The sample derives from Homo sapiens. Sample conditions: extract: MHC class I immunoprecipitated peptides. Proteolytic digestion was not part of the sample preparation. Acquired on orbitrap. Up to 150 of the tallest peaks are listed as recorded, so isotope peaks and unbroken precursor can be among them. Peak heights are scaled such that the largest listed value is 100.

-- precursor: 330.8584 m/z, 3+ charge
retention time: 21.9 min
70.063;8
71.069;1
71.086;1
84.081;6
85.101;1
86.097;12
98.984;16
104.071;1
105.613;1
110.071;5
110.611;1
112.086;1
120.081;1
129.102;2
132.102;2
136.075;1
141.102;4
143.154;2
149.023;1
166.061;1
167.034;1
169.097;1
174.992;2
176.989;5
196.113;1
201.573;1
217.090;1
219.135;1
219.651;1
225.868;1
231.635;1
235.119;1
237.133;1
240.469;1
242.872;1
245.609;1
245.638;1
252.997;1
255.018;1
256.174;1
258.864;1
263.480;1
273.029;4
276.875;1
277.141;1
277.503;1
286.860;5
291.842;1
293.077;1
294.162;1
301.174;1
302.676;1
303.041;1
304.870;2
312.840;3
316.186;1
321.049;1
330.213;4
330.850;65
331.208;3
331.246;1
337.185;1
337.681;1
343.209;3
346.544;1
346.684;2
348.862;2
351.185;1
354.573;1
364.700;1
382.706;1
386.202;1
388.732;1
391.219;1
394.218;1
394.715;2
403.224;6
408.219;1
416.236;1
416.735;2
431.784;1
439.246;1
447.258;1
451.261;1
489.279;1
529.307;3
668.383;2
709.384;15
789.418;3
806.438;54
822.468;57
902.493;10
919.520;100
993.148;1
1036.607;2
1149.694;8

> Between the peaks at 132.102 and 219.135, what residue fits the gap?
The residue matching the gap of 87.033 is serine (S), residue mass 87.032.

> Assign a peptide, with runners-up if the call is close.
APHRGRPSL (confidence 0.99)

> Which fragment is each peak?
y(1) (132.102) | y(2) (219.135) | y(3) (316.186) | y(5) (529.307) | y(6)++ (343.209) | y(7) (822.468) | y(8) (919.520) | b(2) (169.097) | y(6)-NH3 (668.383) | y(7)-NH3++ (403.224) | y(8)-NH3 (902.493) | y(8)-H2O++ (451.261) | a(2) (141.102) | int(PH) (235.119) | int(HRG) (351.185) | int(PHR) (391.219) | immonium L/I (86.097) | immonium H (110.071) | immonium R-NH3 (112.086)

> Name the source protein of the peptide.
Zinc finger protein 764 (ZNF764, Q96H86), residues 154 to 162.

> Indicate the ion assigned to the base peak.
That's y(8) at m/z 919.520, in other words the last 8 residues (PHRGRPSL), charge 1+.